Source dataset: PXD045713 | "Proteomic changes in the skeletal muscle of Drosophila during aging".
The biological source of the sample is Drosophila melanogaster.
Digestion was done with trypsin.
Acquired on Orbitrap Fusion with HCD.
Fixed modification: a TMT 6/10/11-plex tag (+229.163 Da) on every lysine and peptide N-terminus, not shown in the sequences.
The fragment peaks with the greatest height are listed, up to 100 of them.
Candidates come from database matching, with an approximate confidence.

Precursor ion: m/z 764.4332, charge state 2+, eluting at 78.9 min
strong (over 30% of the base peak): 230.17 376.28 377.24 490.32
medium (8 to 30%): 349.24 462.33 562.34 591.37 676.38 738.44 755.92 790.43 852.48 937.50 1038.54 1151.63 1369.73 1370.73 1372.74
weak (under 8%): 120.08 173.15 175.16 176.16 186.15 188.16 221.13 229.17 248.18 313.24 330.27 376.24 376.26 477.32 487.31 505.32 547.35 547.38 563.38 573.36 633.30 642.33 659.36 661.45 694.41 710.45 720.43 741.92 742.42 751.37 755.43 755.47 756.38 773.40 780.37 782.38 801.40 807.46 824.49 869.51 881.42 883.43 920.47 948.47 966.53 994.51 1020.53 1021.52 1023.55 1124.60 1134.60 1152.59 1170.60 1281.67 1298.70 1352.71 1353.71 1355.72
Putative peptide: FLTFNNGEK
Estimated confidence: 99%
Mods: only the fixed ones; Chemical formula: C65[13C]8H112N14[15N]2O19; Calculated monoisotopic mass: 1526.8499 Da; Mass error: +1.3 ppm; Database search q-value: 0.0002; Residues whose order the peaks leave open: none
Peak labels: 120.08 (immonium F), 230.17 (tag ion), 349.24 (a1), 376.28 (y1), 377.24 (b1), 462.33 (a2), 487.31 (y2-H2O), 490.32 (b2), 505.32 (y2), 562.34 (y3), 563.38 (a3), 573.36 (b3-H2O), 591.37 (b3), 659.36 (y4-NH3), 676.38 (y4), 710.45 (a4), 720.43 (b4-H2O), 738.44 (b4), 755.43 (precursor-H2O++), 755.92 (precursor-NH3++), 773.40 (y5-NH3), 790.43 (y5), 824.49 (a5), 852.48 (b5), 920.47 (y6-NH3), 937.50 (y6), 966.53 (b6), 1020.53 (y7-H2O), 1021.52 (y7-NH3), 1023.55 (b7), 1038.54 (y7), 1124.60 (a8), 1134.60 (y8-NH3), 1151.63 (y8), 1152.59 (b8)